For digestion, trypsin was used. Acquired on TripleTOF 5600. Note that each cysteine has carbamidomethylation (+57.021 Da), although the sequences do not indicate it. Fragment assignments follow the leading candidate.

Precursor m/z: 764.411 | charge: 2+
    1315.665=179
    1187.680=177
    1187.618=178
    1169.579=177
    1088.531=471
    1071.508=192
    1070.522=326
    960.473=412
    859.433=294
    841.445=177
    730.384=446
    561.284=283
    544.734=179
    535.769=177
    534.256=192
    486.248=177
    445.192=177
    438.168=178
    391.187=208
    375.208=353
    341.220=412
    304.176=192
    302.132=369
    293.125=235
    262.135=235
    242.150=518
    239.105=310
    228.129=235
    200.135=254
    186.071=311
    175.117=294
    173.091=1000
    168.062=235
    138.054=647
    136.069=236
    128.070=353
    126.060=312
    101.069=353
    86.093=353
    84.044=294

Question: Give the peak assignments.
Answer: 84.04 immonium E-H2O | 175.12 y(1) | 341.22 b(3) | 535.77 y(9)-H2O++ | 730.38 y(6) | 859.43 y(7) | 960.47 y(8) | 1070.52 y(9)-H2O | 1071.51 y(9)-NH3 | 1088.53 y(9) | 1169.58 y(10)-H2O | 1187.62 y(10) | 1315.67 y(11)

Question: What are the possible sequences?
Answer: VLQVQTENLQAER
Estimated confidence: 0.99
Also possible: none found